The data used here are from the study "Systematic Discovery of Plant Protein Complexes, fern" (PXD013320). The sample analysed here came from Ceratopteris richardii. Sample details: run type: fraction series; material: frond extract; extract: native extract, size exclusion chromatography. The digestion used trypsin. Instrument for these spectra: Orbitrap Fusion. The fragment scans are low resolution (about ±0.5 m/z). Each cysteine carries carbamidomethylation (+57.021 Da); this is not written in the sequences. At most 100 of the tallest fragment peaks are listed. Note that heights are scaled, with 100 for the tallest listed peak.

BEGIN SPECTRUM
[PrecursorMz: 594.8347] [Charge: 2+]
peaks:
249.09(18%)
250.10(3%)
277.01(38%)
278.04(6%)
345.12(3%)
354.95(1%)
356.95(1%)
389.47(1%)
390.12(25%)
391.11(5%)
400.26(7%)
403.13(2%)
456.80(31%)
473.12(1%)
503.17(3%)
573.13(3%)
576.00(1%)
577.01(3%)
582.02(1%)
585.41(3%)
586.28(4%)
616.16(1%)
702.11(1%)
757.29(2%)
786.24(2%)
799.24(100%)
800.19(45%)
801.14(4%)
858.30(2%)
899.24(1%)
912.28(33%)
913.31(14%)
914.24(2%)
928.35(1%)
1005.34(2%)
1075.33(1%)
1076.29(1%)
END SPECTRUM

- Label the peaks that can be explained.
  y7 = 799.24 | y7 isotope = 800.19 | b2 = 277.01 | y8 = 912.28 | y8 2+ = 456.80 | b3 = 390.12 | a2 = 249.09 | y8 isotope = 913.31 | y7 2+ = 400.26 | b3 isotope = 391.11 | y5 = 573.13 | b7 = 786.24 | b5 = 616.16

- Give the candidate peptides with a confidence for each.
  IYLPEGLLDR 0.99

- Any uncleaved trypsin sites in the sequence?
  None were missed.

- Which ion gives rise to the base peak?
  m/z 799.24 is identified as y7, representing the last 7 residues (PEGLLDR), charge 1+.